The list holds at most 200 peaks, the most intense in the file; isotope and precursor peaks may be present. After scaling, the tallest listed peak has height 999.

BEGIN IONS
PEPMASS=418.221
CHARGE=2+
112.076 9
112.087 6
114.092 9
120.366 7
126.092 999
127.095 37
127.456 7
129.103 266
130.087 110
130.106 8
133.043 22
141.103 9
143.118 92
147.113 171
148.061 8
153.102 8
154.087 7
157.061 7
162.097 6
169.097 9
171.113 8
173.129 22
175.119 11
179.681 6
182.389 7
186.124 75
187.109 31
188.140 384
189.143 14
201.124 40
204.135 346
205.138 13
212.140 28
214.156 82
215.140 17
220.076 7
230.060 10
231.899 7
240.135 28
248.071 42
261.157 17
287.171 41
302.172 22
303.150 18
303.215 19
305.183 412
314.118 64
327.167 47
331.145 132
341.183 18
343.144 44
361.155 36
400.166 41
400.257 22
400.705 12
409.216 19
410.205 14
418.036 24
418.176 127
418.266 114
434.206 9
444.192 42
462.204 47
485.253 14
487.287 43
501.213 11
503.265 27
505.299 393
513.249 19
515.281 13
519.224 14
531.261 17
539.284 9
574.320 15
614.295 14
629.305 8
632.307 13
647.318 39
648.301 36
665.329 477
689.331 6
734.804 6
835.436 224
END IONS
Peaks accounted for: y1 = 147.113 | y2 = 204.135 | y3 = 305.183 | y5 = 505.299 | y6 = 665.329 | b2 = 331.145 | b4 = 531.261 | b5 = 632.307 | b6 = 689.331 | y1-H2O = 129.103 | y1-NH3 = 130.087 | y2-H2O = 186.124 | y2-NH3 = 187.109 | y3-H2O = 287.171 | y4-H2O = 400.257 | y4-NH3^2 = 201.124 | y5-H2O = 487.287 | y6-H2O = 647.318 | y6-NH3 = 648.301 | b2-NH3 = 314.118 | b3-H2O = 400.166 | b4-H2O = 513.249 | b5-H2O = 614.295 | a1 = 143.118 | a2 = 303.150 | a4 = 503.265 | p-H2O^2 = 409.216 | p = 835.436 | internal LT = 215.140 | internal C[Carbamidomethyl]S-CO = 220.076 | internal C[Carbamidomethyl]S-H2O = 230.060 | internal C[Carbamidomethyl]S = 248.071 | internal SLT = 302.172 | internal C[Carbamidomethyl]SL-H2O = 343.144 | internal C[Carbamidomethyl]SL = 361.155 | internal C[Carbamidomethyl]SLT = 462.204 | K(ac)-NH3 immonium = 126.092 | C(cam) immonium = 133.043 | K(ac)-NH3 immonium M+1 = 127.095 | y1-H2O M+1 = 130.106 | y2 M+1 = 205.138
Call: K[Acetyl]C[Carbamidomethyl]SLTGK
ID confidence: 85%
Also possible: [Acetyl]-KC[Carbamidomethyl]SLTGK 10%
The site of the modification is ambiguous.
Modifications: acetylation on K1 and carbamidomethylation on C2
Chemical formula: C34H62N10O12S
Explained intensity: 79%
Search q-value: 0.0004
Protein match: Avidin (AVD, P02701)
Protein's organism: Gallus gallus

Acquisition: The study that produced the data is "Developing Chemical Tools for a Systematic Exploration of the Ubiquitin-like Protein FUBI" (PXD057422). Organism of origin: Homo sapiens. Conditions of this sample: strain: HEK293T; material: cell lysate pulldown; extract: neutravidin affinity pulldown. Digest: trypsin. Instrument = Orbitrap Exploris 480. Where isotope peaks gave a fragment's charge, it was converted to its singly charged m/z.